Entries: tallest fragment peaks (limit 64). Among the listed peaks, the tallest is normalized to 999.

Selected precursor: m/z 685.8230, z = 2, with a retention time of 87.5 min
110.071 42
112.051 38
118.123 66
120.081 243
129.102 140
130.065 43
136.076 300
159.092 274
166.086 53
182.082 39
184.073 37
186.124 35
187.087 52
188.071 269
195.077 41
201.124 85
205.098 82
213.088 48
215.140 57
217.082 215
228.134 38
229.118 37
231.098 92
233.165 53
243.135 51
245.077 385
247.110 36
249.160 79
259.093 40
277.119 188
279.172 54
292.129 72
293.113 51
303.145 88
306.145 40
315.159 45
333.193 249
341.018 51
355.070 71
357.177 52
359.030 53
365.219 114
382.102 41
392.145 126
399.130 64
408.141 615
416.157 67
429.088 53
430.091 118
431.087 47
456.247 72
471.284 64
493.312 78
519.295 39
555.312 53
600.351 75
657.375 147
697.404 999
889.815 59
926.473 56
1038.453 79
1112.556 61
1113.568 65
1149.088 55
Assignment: EEWNDPPAVKW (confident)
Modifications: none; Theoretical neutral mass: 1369.6303 Da; Error: +0.9 ppm; Explained intensity: 33%; Bonds covered: 6 of 10; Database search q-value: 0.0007; Organism: Homo sapiens; Measured neutral mass: 1369.631 Da; Order not fixed by the main ion series: N4-D5, P7-V9
Fragment matches: imm(W) = 159.092; y1-H2O = 187.087; y1 = 205.098; a2 = 231.098; b2 = 259.093; y2 = 333.193; int(PPAV) = 365.219; int(WND) = 416.157; int(PPAVK) = 493.312; y5 = 600.351; y6 = 697.404; y8 = 926.473; b9 = 1038.453; y9 = 1112.556; y9 M+1 = 1113.568

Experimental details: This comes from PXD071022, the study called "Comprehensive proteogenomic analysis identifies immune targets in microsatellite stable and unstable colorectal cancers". The material is from Homo sapiens. Experimental condition: material: primary tumor tissue (large intestine); clinical group: colorectal adenocarcinoma; extract: HLA class I peptides (W6/32 immunoprecipitation). The peptides went into the measurement without being digested by a protease. The data come from Orbitrap Ascend.